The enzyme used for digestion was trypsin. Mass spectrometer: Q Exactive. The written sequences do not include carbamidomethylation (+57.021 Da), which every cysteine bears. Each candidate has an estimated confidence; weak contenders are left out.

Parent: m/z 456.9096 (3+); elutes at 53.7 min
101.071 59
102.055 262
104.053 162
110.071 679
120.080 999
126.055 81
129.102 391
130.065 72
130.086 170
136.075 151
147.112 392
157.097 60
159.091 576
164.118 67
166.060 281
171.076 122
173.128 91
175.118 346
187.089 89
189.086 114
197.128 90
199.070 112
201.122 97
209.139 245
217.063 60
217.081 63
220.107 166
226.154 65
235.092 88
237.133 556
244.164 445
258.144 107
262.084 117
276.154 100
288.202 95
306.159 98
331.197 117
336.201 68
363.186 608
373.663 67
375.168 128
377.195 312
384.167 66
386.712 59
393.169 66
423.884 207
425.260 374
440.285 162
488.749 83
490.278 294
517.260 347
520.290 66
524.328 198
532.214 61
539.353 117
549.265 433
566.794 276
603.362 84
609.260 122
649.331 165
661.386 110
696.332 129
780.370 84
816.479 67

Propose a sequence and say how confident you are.
VHVGGEEHVHLR [0.99]

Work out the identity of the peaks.
imm H 110.071
b2 237.133
y3 425.260
y9++ 517.260
y1 175.118
y10++ 566.794
imm E 102.055
a2 209.139
y11+++ 423.884
y4 524.328
y5++ 331.197
y5 661.386
y2 288.202
y8++ 488.749
b3 336.201
y6-H2O++ 386.712